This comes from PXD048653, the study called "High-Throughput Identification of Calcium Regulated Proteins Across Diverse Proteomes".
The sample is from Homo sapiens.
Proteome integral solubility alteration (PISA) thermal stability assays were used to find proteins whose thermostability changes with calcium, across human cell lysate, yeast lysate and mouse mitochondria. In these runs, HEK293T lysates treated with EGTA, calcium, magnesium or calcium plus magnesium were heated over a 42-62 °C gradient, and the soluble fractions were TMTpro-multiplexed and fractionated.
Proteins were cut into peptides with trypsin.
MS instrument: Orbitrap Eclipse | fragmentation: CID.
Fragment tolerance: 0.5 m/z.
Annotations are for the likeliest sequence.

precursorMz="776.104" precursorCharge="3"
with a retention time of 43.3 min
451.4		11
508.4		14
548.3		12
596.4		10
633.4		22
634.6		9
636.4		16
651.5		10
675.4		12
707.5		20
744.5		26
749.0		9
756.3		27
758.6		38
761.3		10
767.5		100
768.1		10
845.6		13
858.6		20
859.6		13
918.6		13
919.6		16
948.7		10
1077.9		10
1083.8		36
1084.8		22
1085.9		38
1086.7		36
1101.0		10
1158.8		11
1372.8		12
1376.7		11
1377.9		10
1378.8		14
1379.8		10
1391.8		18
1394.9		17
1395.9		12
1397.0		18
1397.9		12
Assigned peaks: 744.5: y4-NH3+, 858.6: y5+, 707.5: b3-NH3+, 859.6: y5+ isotope, 1372.8: y10+, 548.3: y2+, 451.4: y1+, 761.3: y4+, 596.4: b2+
Best candidate: (tmtpro)-YQQETSVSQLPGRPK(tmtpro)
Certainty: fairly confident
Next best: -
Chemical formula: C90[13C]14H170N24[15N]4O31 | Calculated mass: 2325.2938 Da | Share of listed intensity explained: 18% | Backbone bonds with an ion: 6 of 14 | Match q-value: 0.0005 | From protein: Protein TANC2 (TANC2, Q9HCD6) | Position in protein: 1564-1578 | Taxon: Homo sapiens | Stretches of unproven order: Y1-Q2, Q3-T5, S6-L10, G12-R13